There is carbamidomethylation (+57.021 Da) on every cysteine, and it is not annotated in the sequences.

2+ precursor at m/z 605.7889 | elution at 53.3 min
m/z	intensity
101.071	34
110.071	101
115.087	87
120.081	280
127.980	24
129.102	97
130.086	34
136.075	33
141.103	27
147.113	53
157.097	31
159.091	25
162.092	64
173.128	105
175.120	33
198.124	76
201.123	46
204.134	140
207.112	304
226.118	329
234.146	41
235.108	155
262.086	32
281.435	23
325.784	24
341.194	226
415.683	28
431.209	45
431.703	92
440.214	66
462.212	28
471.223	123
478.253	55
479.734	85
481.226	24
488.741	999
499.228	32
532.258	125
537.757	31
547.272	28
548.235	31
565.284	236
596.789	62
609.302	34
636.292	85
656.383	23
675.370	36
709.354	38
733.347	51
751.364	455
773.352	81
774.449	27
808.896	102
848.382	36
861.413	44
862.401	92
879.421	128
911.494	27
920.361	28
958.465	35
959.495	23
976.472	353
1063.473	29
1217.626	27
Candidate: FSPQWSHHGK, probability 99%
Precursor mass error: -3.9 ppm | Intensity explained: 80% | Cleavages seen: 9 of 9
Fragment matches:
101.071	34	imm Q
110.071	101	imm H
115.087	87	?
120.081	280	imm F
127.980	24	?
129.102	97	y1-H2O
130.086	34	y1-NH3
136.075	33	?
141.103	27	?
147.113	53	y1
157.097	31	?
159.091	25	imm W
162.092	64	?
173.128	105	?
175.120	33	?
198.124	76	internal-PQ-CO
201.123	46	?
204.134	140	y2
207.112	304	a2
226.118	329	internal-PQ
234.146	41	?
235.108	155	b2
262.086	32	?
281.435	23	?
325.784	24	?
341.194	226	y3
415.683	28	?
431.209	45	y7-H2O²⁺
431.703	92	y7-NH3²⁺
440.214	66	y7²⁺
462.212	28	?
471.223	123	?
478.253	55	y4
479.734	85	y8-H2O²⁺
481.226	24	?
488.741	999	y8²⁺
499.228	32	internal-SPQW
532.258	125	y9²⁺
537.757	31	?
547.272	28	y5-H2O
548.235	31	internal-WSHH
565.284	236	y5
596.789	62	precursor-H2O²⁺
609.302	34	?
636.292	85	internal-PQWSH
656.383	23	?
675.370	36	?
709.354	38	?
733.347	51	y6-H2O
751.364	455	y6
773.352	81	internal-PQWSHH
774.449	27	?
808.896	102	?
848.382	36	?
861.413	44	y7-H2O
862.401	92	y7-NH3
879.421	128	y7
911.494	27	?
920.361	28	?
958.465	35	y8-H2O
959.495	23	?
976.472	353	y8
1063.473	29	?
1217.626	27	?

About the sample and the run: Organism of origin: Homo sapiens. The proteins underwent trypsin digestion. The fragments were produced by HCD.